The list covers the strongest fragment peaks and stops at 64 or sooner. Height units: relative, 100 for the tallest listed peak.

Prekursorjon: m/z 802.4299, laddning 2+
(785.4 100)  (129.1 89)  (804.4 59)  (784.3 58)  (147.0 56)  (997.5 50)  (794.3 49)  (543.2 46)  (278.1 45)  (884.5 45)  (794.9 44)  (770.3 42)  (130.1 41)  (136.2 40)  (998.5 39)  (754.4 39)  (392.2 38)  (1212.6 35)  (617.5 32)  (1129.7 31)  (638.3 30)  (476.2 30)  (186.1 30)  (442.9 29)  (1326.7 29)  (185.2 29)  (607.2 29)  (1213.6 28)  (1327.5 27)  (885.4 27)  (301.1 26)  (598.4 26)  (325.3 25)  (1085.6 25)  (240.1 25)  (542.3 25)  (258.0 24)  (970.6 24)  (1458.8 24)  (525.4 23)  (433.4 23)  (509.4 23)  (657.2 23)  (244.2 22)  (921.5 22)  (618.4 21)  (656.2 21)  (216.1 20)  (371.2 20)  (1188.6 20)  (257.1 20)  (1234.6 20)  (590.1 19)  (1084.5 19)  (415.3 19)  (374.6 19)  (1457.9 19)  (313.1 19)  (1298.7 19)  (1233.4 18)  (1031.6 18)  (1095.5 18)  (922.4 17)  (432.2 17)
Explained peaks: {"y1": 147.0, "y2": 278.1, "y3": 392.2, "y5": 607.2, "y9": 1031.6, "b4": 476.2, "b7": 785.4, "b8": 884.5, "b8 2+": 442.9, "b9": 997.5, "b10": 1084.5, "b11": 1212.6, "b12": 1326.7, "y1-H2O": 129.1, "a12": 1298.7, "b8 13C": 885.4, "b9 13C": 998.5, "b11 13C": 1213.6, "b12 13C": 1327.5}
Sequences that fit:
#1 MMGRPVLVLSQNMK 99%
Mods: none | Formula: C68H122N20O18S3 | Precursor mass error: +2.8 ppm | Bonds covered: 9 of 13 | Neutral mass: 1602.845 Da

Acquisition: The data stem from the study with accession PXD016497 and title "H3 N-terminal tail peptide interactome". Sample origin: Xenopus laevis. Recorded for this sample: material: egg extract; extract: biotinylated H3.3 N-terminal tail peptide pull-down, streptavidin beads. Enzymatic digestion was performed using trypsin. Fragmentation was carried out by HCD, with Orbitrap Fusion as the instrument. Fragment m/z values are accurate only to about 0.5.